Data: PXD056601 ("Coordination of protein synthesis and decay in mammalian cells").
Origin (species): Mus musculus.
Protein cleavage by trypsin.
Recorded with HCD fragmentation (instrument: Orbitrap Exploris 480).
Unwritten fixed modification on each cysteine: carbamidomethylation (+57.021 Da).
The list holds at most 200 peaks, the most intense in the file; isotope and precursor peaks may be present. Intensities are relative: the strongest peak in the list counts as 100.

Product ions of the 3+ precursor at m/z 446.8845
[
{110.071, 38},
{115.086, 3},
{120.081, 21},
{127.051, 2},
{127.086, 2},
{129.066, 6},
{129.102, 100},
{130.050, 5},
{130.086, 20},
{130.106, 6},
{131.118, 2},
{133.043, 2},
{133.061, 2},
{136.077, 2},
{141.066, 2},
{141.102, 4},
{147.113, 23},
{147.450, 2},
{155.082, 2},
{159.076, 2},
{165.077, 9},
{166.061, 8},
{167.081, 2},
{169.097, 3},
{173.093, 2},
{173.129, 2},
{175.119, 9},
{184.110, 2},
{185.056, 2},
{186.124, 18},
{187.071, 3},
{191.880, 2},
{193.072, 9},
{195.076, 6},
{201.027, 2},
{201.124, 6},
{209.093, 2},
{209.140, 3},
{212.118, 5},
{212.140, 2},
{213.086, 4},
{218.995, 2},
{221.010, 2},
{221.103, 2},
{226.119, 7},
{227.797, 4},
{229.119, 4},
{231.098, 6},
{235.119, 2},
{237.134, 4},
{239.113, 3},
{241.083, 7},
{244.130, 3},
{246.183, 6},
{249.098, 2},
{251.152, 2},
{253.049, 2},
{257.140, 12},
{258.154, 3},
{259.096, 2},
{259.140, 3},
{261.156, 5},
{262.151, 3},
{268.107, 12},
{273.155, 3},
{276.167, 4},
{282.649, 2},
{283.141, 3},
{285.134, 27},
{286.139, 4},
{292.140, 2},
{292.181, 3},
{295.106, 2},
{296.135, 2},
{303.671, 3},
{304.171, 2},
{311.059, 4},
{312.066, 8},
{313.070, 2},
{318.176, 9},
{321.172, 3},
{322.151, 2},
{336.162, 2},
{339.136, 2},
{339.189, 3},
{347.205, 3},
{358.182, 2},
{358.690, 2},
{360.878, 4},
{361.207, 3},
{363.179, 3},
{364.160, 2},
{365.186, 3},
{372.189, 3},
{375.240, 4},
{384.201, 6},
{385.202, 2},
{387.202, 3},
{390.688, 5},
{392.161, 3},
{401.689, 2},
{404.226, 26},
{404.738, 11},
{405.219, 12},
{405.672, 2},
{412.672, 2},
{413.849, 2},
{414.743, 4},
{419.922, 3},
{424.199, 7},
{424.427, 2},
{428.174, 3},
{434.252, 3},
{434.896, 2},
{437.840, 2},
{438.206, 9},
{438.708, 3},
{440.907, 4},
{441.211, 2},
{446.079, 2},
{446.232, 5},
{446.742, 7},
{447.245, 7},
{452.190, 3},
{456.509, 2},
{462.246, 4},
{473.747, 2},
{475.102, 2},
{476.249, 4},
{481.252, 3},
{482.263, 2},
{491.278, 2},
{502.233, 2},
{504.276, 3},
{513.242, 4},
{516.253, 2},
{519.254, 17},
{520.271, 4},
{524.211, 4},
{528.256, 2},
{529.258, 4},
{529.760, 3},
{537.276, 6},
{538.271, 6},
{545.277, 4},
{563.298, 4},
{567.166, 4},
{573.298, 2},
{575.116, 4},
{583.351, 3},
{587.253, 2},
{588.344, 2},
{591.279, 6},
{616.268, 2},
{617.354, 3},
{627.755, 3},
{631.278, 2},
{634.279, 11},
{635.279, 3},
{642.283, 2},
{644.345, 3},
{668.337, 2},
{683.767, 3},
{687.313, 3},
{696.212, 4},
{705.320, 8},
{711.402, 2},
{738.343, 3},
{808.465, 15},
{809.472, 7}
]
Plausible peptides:
1) LQHTGPADDGATR 99%
Modifications: none | Molecular formula: C54H87N19O21 | Theoretical neutral mass: 1337.6324 Da | Intensity explained: 17% | Protein match: Plakophilin-4 (Pkp4, Q68FH0) | Protein's organism: Mus musculus | Observed mass: 1337.632 Da | Order not fixed by the main ion series: L1-G5
Peak annotations: 110.07: imm. H, 175.12: y1, 258.15: y2-H2O, 259.14: y2-NH3, 276.17: y2, 347.21: y3, 387.20: y4-NH3, 401.69: y8++, 404.23: y4, 441.21: precursor-NH3+++, 462.25: b4-H2O, 502.23: y5-NH3, 519.25: y5, 537.28: b5, 616.27: y6-H2O, 634.28: y6, 635.28: y6 M+1, 687.31: y7-H2O, 705.32: y7